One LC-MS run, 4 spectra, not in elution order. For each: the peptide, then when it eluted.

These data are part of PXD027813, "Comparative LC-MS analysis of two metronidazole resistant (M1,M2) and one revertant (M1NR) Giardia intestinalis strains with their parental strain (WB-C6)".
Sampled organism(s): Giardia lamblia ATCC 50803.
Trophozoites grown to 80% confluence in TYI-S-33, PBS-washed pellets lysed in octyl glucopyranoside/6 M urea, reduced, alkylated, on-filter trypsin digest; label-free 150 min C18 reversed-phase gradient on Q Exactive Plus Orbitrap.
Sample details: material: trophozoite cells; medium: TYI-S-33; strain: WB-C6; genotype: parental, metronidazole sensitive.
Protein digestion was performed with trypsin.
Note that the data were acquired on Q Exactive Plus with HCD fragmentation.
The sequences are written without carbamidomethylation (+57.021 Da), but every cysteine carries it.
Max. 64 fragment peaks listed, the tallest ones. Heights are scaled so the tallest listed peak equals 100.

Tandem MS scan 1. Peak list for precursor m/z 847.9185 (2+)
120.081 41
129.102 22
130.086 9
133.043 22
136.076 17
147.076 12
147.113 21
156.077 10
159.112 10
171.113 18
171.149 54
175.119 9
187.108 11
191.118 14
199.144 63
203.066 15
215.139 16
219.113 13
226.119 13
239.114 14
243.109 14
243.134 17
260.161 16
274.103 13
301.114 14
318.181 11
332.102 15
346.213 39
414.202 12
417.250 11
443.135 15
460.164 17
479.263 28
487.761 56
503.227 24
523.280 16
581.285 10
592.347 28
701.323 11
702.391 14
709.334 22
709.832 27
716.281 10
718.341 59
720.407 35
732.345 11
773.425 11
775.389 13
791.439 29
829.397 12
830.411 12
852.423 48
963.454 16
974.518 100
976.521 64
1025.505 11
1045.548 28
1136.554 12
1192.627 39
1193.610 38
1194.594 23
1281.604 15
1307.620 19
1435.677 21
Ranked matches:
  EIVHIQAGQCGNQIGA: near certain
Annotated peaks:
mz,ion
133.043,imm C(cam)
147.076,y2
215.139,a2
243.134,b2
260.161,y3
332.102,internal CGN
460.164,internal QCGN
479.263,b4
592.347,b5
702.391,b6-H2O
709.334,b13-H2O 2+
709.832,b13-NH3 2+
718.341,b13 2+
720.407,b6
773.425,b7-H2O
791.439,b7
976.521,b9
1136.554,b10
1307.620,b12
1435.677,b13
tR = 54.7 min

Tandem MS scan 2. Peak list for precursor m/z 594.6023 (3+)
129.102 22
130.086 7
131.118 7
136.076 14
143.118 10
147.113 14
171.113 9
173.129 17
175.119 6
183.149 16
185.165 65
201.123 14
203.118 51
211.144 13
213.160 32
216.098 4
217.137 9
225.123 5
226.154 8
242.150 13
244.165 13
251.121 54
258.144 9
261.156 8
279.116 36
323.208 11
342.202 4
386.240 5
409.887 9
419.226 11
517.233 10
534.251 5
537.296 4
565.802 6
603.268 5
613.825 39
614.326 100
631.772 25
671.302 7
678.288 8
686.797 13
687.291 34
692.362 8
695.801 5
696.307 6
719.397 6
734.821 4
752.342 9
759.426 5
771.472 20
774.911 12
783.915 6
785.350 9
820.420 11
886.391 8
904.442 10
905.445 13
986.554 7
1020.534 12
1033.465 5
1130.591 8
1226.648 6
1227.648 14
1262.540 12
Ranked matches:
  FMIQGGDFTNHN[Deamidated]GTGGK: near certain
Annotated peaks:
mz,ion
129.102,y1-H2O
130.086,y1-NH3
147.113,y1
216.098,internal GTG
251.121,a2
261.156,y3
279.116,b2
419.226,y5
517.233,y10 2+
534.251,y6
603.268,y12 2+
631.772,y13 2+
671.302,y7
686.797,y14-H2O 2+
687.291,y14-NH3 2+
695.801,y14 2+
696.307,y14 2+ isotope
752.342,y15 2+
785.350,y8
886.391,y9
1033.465,y10
1262.540,y13
tR = 54.4 min

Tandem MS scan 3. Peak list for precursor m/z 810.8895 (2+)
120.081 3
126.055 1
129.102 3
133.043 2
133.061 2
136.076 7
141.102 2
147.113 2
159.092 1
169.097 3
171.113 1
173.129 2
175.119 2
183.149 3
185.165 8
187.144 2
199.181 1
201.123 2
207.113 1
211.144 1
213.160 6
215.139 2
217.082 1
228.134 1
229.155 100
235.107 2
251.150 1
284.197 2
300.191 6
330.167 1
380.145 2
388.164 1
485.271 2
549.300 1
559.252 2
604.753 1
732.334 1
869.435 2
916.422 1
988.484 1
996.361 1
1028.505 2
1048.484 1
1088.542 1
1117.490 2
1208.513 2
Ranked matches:
  VISNASCTTNCLAPL: near certain
Annotated peaks:
mz,ion
133.043,imm C(cam)
141.102,internal AP-CO
169.097,internal AP
173.129,internal IS-CO
185.165,a2
201.123,internal IS
211.144,y2-H2O
213.160,b2
229.155,y2
300.191,b3
388.164,internal NCL
485.271,b5
732.334,b7
916.422,b9-H2O
1208.513,b11
tR = 72.2 min

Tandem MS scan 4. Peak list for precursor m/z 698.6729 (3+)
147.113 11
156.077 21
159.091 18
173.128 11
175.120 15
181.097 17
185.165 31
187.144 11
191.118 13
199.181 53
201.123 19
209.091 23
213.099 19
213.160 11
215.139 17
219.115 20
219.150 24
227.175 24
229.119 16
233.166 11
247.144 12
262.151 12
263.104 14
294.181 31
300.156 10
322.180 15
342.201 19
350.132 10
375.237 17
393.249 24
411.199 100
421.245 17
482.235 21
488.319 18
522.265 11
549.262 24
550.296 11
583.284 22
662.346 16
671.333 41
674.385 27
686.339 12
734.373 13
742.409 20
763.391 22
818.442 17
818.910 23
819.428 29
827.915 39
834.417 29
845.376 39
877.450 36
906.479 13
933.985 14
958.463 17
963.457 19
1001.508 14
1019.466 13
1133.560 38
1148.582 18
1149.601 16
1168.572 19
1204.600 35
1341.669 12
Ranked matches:
  LIDTNEYSTVIFDTAPTGH: near certain
Annotated peaks:
mz,ion
156.077,y1
199.181,a2
213.099,y2
227.175,b2
342.201,b3
411.199,y4
482.235,y5
583.284,y6
686.339,b6
845.376,y8
958.463,y9
1019.466,b9-H2O
tR = 90.0 min